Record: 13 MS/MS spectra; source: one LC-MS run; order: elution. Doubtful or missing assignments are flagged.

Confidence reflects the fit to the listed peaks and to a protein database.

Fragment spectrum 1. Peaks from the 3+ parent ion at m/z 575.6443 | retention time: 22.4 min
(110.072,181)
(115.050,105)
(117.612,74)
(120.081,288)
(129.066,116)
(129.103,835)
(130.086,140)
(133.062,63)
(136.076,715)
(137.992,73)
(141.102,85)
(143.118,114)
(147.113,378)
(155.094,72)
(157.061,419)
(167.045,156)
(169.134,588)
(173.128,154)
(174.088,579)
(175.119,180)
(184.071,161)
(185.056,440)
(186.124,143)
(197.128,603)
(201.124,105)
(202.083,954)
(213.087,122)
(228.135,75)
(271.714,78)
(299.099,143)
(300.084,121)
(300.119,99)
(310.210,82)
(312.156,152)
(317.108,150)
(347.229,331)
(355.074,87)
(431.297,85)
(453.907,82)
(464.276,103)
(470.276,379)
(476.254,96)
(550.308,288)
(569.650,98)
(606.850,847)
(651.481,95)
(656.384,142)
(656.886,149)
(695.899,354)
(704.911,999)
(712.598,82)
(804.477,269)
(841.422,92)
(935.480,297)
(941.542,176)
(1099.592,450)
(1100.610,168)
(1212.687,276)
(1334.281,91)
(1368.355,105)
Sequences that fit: {"NSDPVIGTHTEKVSLK": "secure"}
Monoisotopic mass: 1723.9105 Da
Bonds covered: 9 of 15
From protein: SAM domain-containing protein SAMSN-1 (SAMSN1, Q9NSI8)
Location: 106-121
Order not shown by the fragments: N1-S2, G7-T8, T10-V13, S14-L15
What each peak is:
ion	m/z
imm H	110.072
y(1)-H2O	129.103
y(1)-NH3	130.086
y(1)	147.113
int PV-CO	169.134
int SL-CO	173.128
a(2)	174.088
b(2)-H2O	184.071
b(2)-NH3	185.056
int PV	197.128
int SL	201.124
b(2)	202.083
int DP	213.087
b(3)-H2O	299.099
b(3)-NH3	300.084
int SDP	300.119
int PVI	310.210
int DPV	312.156
b(3)	317.108
y(3)	347.229
y(13)+++	470.276
y(10)++	550.308
y(11)++	606.850
y(12)++	656.384
y(12)++ isotope	656.886
y(13)-H2O++	695.899
y(13)++	704.911
y(7)	804.477
y(8)	941.542
y(10)	1099.592
y(11)	1212.687

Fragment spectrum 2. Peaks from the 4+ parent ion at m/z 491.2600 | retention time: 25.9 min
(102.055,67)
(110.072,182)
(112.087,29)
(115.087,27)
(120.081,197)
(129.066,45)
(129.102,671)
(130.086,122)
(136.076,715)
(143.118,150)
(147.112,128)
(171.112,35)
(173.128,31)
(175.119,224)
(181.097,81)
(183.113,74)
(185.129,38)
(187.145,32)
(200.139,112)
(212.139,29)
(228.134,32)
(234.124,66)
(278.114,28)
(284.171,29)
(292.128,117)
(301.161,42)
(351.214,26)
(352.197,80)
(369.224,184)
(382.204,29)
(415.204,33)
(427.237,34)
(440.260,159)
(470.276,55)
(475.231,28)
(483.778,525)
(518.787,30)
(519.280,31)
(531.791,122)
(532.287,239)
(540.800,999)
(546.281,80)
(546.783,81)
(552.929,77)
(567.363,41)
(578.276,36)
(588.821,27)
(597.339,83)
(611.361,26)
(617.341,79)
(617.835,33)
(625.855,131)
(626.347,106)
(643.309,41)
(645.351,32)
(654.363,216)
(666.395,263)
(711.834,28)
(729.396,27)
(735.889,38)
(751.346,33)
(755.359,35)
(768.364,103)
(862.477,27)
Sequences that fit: {"AKYQ[Deamidated]YGGLNSGRPVTPPR": "probable", "AKYQYGGLNSGRPVTPPR picked at isotope +1": "outside chance"}
Monoisotopic mass: 1961.0119 Da
Bonds covered: 12 of 17
From protein: Serine/threonine-protein phosphatase PP1-beta catalytic subunit (PPP1CB, P62140)
Location: 302-319
Order not shown by the fragments: A1-K2, Y3-Q4, G11-R12, P13-V14
What each peak is under the best match:
ion	m/z
imm R-NH3	112.087
imm Y	136.076
int GL-CO	143.118
int GL	171.112
y(1)	175.119
b(2)-NH3	183.113
b(2)	200.139
int LN	228.134
int YGG	278.114
int SGR	301.161
y(3)-H2O	351.214
y(3)-NH3	352.197
y(3)	369.224
int NSGR	415.204
y(8)++	440.260
y(4)	470.276
y(9)++	483.778
y(10)-H2O++	531.791
y(10)-NH3++	532.287
y(10)++	540.800
y(11)-NH3++	588.821
y(11)++	597.339
y(12)-NH3++	617.341
y(12)++	625.855
y(13)-H2O++	645.351
y(13)++	654.363
y(6)	666.395
y(14)++	735.889
b(7)-H2O	751.346
y(8)-NH3	862.477

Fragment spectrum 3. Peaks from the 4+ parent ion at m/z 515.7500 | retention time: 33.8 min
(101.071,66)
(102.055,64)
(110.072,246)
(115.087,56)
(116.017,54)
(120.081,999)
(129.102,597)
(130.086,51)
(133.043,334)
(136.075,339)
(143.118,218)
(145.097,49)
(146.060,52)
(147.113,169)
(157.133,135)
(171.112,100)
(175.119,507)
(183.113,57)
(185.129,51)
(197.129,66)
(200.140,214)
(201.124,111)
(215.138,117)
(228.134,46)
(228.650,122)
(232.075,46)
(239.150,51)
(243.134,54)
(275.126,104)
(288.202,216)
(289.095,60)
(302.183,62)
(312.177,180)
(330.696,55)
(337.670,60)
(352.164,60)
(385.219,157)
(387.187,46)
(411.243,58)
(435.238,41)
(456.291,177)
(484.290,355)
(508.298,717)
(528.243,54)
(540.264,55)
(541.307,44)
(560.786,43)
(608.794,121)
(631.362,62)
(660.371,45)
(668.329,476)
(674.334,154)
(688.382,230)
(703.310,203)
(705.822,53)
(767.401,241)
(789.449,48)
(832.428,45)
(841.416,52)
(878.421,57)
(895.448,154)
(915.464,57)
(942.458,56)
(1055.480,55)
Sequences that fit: {"VREVFGSGTAC[Carbamidomethyl]QVC[Carbamidomethyl]PVHR picked at isotope +1": "probable", "VREVFGSGTAC[Carbamidomethyl]Q[Deamidated]VC[Carbamidomethyl]PVHR": "outside chance"}
Monoisotopic mass: 2057.9887 Da
Bonds covered: 13 of 17
From protein: Branched-chain-amino-acid aminotransferase, mitochondrial (BCAT2, O15382)
Location: 332-349
Order not shown by the fragments: V1-E3, S7-G8, T9-A10
What each peak is under the best match:
ion	m/z
imm Q	101.071
imm E	102.055
imm H	110.072
b(2)-NH3++	120.081
imm C(cam)	133.043
y(1)	175.119
int PV	197.129
int QV-CO	200.140
int QV	228.134
int AC[Carbamidomethyl]	232.075
b(2)-NH3	239.150
int C[Carbamidomethyl]Q	289.095
y(2)	312.177
b(3)	385.219
y(3)	411.243
a(4)	456.291
b(4)	484.290
y(4)	508.298
y(8)++	528.243
b(5)	631.362
y(5)	668.329
b(6)	688.382
y(13)-H2O++	705.822
y(6)	767.401
b(8)	832.428
y(7)-NH3	878.421
y(7)	895.448
b(9)-H2O	915.464
y(8)	1055.480

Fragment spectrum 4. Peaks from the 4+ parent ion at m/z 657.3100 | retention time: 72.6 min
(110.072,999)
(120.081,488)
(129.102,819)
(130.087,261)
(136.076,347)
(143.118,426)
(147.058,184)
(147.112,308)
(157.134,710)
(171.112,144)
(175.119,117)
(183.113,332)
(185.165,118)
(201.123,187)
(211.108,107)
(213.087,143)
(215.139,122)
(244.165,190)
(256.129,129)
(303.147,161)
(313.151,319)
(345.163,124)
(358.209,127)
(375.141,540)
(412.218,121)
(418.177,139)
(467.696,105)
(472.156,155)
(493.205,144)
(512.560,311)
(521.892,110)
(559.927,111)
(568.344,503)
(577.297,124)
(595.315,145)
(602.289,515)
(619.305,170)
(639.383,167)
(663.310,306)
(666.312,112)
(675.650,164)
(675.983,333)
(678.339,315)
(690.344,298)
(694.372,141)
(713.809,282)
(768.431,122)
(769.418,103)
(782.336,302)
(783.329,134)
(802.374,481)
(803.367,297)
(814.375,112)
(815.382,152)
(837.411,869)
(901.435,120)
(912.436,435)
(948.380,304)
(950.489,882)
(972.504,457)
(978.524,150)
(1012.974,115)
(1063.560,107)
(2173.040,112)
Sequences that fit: {"[Carbamyl]-AIMKDPDDHTVC[Carbamidomethyl]HLLFANQTEK": "probable"}
Monoisotopic mass: 2625.2316 Da
Bonds covered: 9 of 21
From protein: NADH-cytochrome b5 reductase 3 (CYB5R3, P00387)
Location: 193-214
Order not shown by the fragments: A1-D5, P6-D7, D8-C12, N18-E21
What each peak is:
ion	m/z
imm H	110.072
imm F	120.081
y(1)-H2O	129.102
y(1)-NH3	130.087
y(1)	147.112
b(13)+++	521.892
b(5)	602.289
y(5)	619.305
y(17)+++	675.650
y(17)+++ isotope	675.983
y(6)	690.344
b(12)++	713.809
b(13)++	782.336
b(7)	814.375
y(7)	837.411
y(8)	950.489
y(17)++	1012.974
y(9)	1063.560

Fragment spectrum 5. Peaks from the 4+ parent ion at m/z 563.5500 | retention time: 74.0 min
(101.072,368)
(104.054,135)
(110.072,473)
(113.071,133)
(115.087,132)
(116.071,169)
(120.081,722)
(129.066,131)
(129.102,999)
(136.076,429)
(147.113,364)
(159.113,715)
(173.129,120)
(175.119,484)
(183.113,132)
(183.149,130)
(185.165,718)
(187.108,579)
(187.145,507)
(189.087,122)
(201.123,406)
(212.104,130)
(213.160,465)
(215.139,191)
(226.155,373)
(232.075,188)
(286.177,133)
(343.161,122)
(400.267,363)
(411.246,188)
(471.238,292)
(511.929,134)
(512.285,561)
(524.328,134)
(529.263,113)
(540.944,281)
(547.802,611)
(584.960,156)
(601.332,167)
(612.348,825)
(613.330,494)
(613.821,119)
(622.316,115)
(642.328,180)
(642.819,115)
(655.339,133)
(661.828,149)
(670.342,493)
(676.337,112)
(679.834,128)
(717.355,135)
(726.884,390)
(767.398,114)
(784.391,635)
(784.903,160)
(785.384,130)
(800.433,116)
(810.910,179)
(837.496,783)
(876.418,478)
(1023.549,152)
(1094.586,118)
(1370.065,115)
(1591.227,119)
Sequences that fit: {"VLAGQ[Deamidated]TLDINMAGEPKPDRPK": "probable", "VLAGQTLDINMAGEPKPDRPK picked at isotope +1": "outside chance"}
Monoisotopic mass: 2250.1678 Da
Bonds covered: 11 of 20
From protein: RNA-binding protein Raly (RALY, Q9UKM9)
Location: 79-99
Order not shown by the fragments: V1-L2, A3-L7, G13-E14, P15-K16, P17-D18, R19-P20
What each peak is under the best match:
ion	m/z
imm M	104.054
y(1)-H2O	129.102
y(1)	147.113
a(2)	185.165
b(2)	213.160
y(2)-H2O	226.155
int DIN	343.161
y(3)	400.267
y(9)++	512.285
y(10)++	547.802
y(5)	612.348
y(11)++	613.330
y(12)-NH3++	661.828
y(12)++	670.342
y(13)++	726.884
y(14)++	784.391
y(7)	837.496
y(9)	1023.549
y(10)	1094.586

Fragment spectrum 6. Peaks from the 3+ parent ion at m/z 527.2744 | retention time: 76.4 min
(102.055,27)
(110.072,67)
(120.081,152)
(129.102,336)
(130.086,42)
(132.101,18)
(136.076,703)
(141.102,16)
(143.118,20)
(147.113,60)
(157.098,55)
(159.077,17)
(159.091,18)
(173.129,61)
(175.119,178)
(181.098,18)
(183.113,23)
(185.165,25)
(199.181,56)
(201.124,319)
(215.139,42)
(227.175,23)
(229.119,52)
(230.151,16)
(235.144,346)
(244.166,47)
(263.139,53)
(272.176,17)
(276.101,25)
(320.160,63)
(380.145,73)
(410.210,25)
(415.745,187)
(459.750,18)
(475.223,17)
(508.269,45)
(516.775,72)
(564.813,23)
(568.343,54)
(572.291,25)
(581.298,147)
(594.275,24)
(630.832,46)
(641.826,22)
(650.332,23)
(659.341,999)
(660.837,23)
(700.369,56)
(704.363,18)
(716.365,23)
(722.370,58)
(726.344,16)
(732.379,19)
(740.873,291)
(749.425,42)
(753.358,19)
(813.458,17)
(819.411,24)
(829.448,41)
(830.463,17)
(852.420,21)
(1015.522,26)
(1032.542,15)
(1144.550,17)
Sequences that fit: {"VYGVESDLSEVARR": "secure"}
Monoisotopic mass: 1578.8002 Da
Bonds covered: 7 of 13
From protein: Diphosphomevalonate decarboxylase (MVD, P53602)
Location: 141-154
Order not shown by the fragments: S6-D7, L8-R13
What each peak is:
ion	m/z
imm E	102.055
int GV-CO	129.102
imm Y	136.076
int GV	157.098
int LS-CO	173.129
y(1)	175.119
int LS-H2O	183.113
int LS	201.124
int VE	229.119
a(2)	235.144
b(2)	263.139
b(3)	320.160
y(7)++	415.745
y(9)++	516.775
y(10)-H2O++	572.291
y(10)++	581.298
y(11)++	630.832
y(12)-H2O++	650.332
y(12)++	659.341
y(6)-NH3	700.369
y(13)++	740.873
y(7)-NH3	813.458
y(9)-NH3	1015.522
y(9)	1032.542
y(10)-NH3	1144.550

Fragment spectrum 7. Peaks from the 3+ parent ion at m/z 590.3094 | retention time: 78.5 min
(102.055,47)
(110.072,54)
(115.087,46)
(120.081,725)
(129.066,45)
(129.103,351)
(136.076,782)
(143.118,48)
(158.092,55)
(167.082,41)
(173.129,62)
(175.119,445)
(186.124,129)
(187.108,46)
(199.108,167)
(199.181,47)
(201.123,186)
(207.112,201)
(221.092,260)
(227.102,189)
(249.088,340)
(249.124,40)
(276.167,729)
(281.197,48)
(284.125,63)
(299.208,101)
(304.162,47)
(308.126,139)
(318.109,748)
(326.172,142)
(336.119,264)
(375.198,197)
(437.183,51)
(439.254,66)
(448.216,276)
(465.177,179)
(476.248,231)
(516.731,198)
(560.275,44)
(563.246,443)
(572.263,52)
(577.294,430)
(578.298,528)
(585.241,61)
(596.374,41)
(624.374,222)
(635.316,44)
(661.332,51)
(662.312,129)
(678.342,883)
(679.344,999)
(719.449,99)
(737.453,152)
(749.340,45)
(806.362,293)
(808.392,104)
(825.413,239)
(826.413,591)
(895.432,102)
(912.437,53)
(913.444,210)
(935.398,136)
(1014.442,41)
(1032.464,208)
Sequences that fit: {"GKIPN[Deamidated]LLPEGSVDGDTR": "secure"}
Monoisotopic mass: 1767.9003 Da
Bonds covered: 12 of 16
From protein: Plasminogen activator inhibitor 2 (SERPINB2, P05120)
Location: 179-195
Order not shown by the fragments: G1-K2, P4-L6, G14-D15
What each peak is:
ion	m/z
imm E	102.055
y(1)-NH3	158.092
y(1)	175.119
b(2)	186.124
y(2)	276.167
b(3)-H2O	281.197
int PEG	284.125
b(3)	299.208
int IPN[Deamidated]	326.172
int IPN[Deamidated]L	439.254
y(4)	448.216
y(10)++	516.731
y(5)	563.246
a(6)	596.374
b(6)	624.374
y(6)	662.312
b(7)-H2O	719.449
b(7)	737.453
y(7)	749.340
y(8)	806.362
y(9)	935.398
y(10)-H2O	1014.442
y(10)	1032.464

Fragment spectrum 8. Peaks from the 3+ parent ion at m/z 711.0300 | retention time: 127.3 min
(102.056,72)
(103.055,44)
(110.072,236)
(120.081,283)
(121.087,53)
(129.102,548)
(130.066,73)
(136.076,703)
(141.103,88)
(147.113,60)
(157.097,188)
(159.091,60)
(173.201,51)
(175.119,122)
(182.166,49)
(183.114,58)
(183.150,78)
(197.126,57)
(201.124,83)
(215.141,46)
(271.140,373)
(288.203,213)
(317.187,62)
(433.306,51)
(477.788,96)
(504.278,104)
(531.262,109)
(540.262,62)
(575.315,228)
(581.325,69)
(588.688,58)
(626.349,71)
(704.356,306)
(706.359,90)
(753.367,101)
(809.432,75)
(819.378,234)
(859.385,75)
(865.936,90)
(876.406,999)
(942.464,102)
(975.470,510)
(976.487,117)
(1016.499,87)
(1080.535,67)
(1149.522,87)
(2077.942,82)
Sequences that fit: {"VGNIEIK[Carbamyl]DLMVGDEASELR": "secure"}
Monoisotopic mass: 2130.0627 Da
Bonds covered: 12 of 18
From protein: Actin-related protein 2 (ACTR2, P61160)
Location: 47-65
Order not shown by the fragments: I4-I6, K7-M10, S16-E17
What each peak is:
ion	m/z
imm E	102.056
a(2)	129.102
b(2)	157.097
y(1)	175.119
b(3)	271.140
y(2)	288.203
y(4)	504.278
int K[Carbamyl]DLM	531.262
y(5)	575.315
b(6)	626.349
y(6)	704.356
y(13)++	753.367
y(7)	819.378
y(8)-NH3	859.385
y(8)	876.406
y(9)	975.470
y(18)++	1016.499

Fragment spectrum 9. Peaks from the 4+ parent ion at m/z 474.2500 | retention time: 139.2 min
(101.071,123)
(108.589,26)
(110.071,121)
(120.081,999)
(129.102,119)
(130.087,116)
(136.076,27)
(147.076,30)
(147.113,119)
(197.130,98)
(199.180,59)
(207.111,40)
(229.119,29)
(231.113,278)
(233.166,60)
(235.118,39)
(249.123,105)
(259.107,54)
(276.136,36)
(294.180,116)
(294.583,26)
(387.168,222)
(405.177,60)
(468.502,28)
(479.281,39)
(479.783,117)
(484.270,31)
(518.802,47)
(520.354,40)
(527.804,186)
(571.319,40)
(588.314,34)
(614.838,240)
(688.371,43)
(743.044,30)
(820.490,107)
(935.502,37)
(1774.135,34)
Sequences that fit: {"EFQLFSSPHGKDLLFK picked at isotope +1": "probable"}
Monoisotopic mass: 1891.9832 Da
Bonds covered: 10 of 15
From protein: Serotransferrin (TF, P02787)
Location: 300-315
Order not shown by the fragments: E1-Q3, G10-D12
What each peak is:
ion	m/z
imm Q	101.071
imm H	110.071
imm F	120.081
y(1)-H2O	129.102
y(1)-NH3	130.087
y(1)	147.113
int DL	229.119
int PH	235.118
a(2)	249.123
b(2)-H2O	259.107
int FQ	276.136
y(2)	294.180
b(3)-H2O	387.168
b(3)	405.177
y(8)++	479.281
y(8)++ isotope	479.783
y(9)-H2O++	518.802
y(4)	520.354
y(9)++	527.804
y(10)++	571.319
y(11)++	614.838
y(12)++	688.371
y(7)	820.490

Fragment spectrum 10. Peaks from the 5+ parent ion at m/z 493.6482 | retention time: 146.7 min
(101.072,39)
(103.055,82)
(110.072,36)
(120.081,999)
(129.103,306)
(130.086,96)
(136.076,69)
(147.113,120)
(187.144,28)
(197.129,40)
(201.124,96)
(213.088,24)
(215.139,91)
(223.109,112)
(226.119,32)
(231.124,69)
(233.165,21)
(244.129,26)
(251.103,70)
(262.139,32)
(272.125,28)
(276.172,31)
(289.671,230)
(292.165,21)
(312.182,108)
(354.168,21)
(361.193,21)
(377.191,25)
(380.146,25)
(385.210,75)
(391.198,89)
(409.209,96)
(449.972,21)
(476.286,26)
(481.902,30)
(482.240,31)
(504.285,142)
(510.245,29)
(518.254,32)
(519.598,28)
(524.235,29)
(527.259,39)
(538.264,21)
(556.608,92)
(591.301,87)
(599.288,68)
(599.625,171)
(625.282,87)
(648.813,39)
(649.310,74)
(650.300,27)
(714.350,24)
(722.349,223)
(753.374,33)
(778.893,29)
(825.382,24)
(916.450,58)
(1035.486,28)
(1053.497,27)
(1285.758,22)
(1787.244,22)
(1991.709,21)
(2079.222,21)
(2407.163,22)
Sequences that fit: {"FKDIFQEIFDKHYKTDFDK": "secure"}
Monoisotopic mass: 2463.2111 Da
Bonds covered: 15 of 18
From protein: Isocitrate dehydrogenase [NADP], mitochondrial (IDH2, P48735)
Location: 262-280
Order not shown by the fragments: F1-K2, F5-E7
What each peak is:
ion	m/z
imm Q	101.072
imm H	110.072
imm F	120.081
y(1)-H2O	129.103
y(1)-NH3	130.086
imm Y	136.076
y(1)	147.113
y(2)-H2O	244.129
y(2)	262.139
b(2)	276.172
int YK	292.165
y(6)++	377.191
b(3)	391.198
y(3)	409.209
a(4)	476.286
y(11)+++	481.902
y(11)+++ isotope	482.240
b(4)	504.285
y(8)-H2O++	518.254
y(12)+++	519.598
y(4)	524.235
y(8)++	527.259
y(9)++	591.301
y(5)	625.282
y(10)++	648.813
y(11)++	722.349
y(6)	753.374
y(12)++	778.893
y(7)	916.450
y(8)-H2O	1035.486
y(8)	1053.497

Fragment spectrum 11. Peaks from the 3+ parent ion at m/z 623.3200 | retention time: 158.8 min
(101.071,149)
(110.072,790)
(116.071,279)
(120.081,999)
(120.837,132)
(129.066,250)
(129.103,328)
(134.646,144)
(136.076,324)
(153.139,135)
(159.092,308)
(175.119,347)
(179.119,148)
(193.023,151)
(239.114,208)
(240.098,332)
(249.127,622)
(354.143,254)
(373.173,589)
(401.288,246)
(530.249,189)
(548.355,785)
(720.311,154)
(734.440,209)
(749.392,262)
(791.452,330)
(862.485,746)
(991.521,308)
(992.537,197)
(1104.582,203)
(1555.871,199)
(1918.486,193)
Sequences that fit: {"QQN[Deamidated]PGHTLEAGWFLLR": "favoured", "QQ[Deamidated]NPGHTLEAGWFLLR": "outside chance", "Q[Deamidated]QNPGHTLEAGWFLLR": "outside chance"}
From protein: N-acylglucosamine 2-epimerase (RENBP, P51606)
Location: 253-268
What each peak is under the best match:
ion	m/z
a(1)	101.071
imm H	110.072
imm F	120.081
int AG	129.066
imm W	159.092
y(1)	175.119
b(2)-H2O	239.114
b(2)-NH3	240.098
b(3)-H2O	354.143
y(3)	401.288
b(10)-H2O++	530.249
y(4)	548.355
y(5)	734.440
y(6)	791.452
y(7)	862.485
y(8)	991.521

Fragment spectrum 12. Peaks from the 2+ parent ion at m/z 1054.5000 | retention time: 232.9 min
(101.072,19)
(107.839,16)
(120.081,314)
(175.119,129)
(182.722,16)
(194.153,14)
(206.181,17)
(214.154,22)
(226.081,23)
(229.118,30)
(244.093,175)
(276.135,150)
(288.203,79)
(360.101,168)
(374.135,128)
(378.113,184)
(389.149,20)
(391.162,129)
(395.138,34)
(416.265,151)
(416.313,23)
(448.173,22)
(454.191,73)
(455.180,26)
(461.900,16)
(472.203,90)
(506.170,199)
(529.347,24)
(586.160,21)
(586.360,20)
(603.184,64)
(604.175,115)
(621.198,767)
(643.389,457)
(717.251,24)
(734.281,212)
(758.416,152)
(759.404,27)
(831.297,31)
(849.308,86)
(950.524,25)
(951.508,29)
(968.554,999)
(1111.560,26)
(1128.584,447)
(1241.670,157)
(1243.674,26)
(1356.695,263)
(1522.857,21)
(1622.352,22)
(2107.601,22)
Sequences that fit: {"C[Carbamidomethyl]SFQDLDLC[Carbamidomethyl]PLDGGIQLR picked at isotope +1": "probable"}
Monoisotopic mass: 2105.9874 Da
Bonds covered: 11 of 17
From protein: Interleukin-1 beta (IL1B, P01584)
Location: 34-51
Order not shown by the fragments: C1-F3, Q4-L6, P10-L11
What each peak is:
ion	m/z
imm Q	101.072
imm F	120.081
y(1)	175.119
int DL	229.118
int QD	244.093
int FQ	276.135
y(2)	288.203
int DLC[Carbamidomethyl]	389.149
int FQD	391.162
b(3)	395.138
y(3)	416.265
int QDLD	472.203
b(4)-NH3	506.170
y(4)	529.347
b(5)-NH3	621.198
y(6)	643.389
b(6)-NH3	734.281
y(7)	758.416
b(7)-NH3	849.308
y(9)	968.554
y(10)-NH3	1111.560
y(10)	1128.584
y(11)	1241.670
y(12)	1356.695

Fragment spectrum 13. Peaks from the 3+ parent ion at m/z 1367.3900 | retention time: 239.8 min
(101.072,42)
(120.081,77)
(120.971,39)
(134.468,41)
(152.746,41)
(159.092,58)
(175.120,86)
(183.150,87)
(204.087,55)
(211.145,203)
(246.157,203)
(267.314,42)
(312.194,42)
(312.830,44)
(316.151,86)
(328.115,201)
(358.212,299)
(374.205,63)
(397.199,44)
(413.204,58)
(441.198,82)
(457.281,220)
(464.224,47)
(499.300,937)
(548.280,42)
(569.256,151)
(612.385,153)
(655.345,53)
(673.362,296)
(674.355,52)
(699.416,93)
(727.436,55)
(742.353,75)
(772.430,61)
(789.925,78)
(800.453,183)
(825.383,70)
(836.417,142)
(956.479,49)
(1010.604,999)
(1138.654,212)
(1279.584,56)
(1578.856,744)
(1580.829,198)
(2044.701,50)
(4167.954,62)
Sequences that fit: {"AWQTATTTLNASNLIYPIFVTDVPDDIQPITSLPGVAR picked at isotope +1": "probable"}
Monoisotopic mass: 4098.1314 Da
Bonds covered: 9 of 37
From protein: Delta-aminolevulinic acid dehydratase (ALAD, P13716)
Location: 18-55
Order not shown by the fragments: A1-V23, P24-I27, I30-T31, P34-V36
What each peak is:
ion	m/z
imm Q	101.072
imm F	120.081
imm W	159.092
y(1)	175.120
int PI-CO	183.150
int PI	211.145
y(2)	246.157
int PIT	312.194
int VTD	316.151
int PDD	328.115
int PIF	358.212
int TDVP	413.204
int PDDI	441.198
y(9)++	457.281
y(5)	499.300
int PDDIQ	569.256
y(6)	612.385
int PIFVTD	673.362
y(7)	699.416
b(7)-H2O	742.353
y(15)++	789.925
b(9)-H2O	956.479
y(10)	1010.604
y(11)	1138.654
y(15)	1578.856

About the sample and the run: Sample: Homo sapiens. Sample details: material: peripheral blood mononuclear cells; treatment: inflammatory stimulation plus dexamethasone; extract: cytoplasmic proteins. Proteins were digested with trypsin. Fragmentation type: HCD.